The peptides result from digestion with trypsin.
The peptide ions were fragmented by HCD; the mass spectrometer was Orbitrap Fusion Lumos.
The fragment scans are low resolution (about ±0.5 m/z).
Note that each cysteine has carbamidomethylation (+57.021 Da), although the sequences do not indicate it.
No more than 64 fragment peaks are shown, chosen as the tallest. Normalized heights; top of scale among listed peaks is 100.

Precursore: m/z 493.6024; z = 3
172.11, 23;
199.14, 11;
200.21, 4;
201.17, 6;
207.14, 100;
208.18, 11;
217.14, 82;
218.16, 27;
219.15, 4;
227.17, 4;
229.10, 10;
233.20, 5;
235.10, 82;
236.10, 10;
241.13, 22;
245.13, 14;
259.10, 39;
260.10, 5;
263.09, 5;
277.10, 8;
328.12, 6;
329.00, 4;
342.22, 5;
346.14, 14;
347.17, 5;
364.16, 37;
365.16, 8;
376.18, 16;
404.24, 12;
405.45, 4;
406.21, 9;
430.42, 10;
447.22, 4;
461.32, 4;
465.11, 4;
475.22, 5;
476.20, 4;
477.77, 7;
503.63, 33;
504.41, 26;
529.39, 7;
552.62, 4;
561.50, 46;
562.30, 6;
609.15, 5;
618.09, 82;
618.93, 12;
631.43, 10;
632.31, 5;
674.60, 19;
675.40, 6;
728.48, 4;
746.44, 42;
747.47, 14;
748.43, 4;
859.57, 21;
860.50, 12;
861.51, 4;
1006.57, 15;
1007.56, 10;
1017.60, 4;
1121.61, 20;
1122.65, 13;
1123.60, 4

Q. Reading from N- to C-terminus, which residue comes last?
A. K (lysine).

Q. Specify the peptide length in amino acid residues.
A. Residue count: 13.

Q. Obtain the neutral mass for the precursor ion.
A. 1477.785 Da, obtained as 3 × (m/z − 1.00728).

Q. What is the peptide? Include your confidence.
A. MILDFIDKVGEAK
Probability correct: 0.99

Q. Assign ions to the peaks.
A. 201.17 [y2-NH3] | 217.14 [a2] | 218.16 [y2] | 227.17 [b2-H2O] | 245.13 [b2] | 404.24 [y4] | 430.42 [y8++] | 503.63 [y9++] | 529.39 [b9-H2O++] | 561.50 [y10++] | 618.09 [y11++] | 631.43 [y6] | 632.31 [y6 iso1] | 674.60 [y12++] | 746.44 [y7] | 747.47 [y7 iso1] | 859.57 [y8] | 860.50 [y8 iso1] | 1006.57 [y9] | 1007.56 [y9 iso1] | 1121.61 [y10] | 1122.65 [y10 iso1]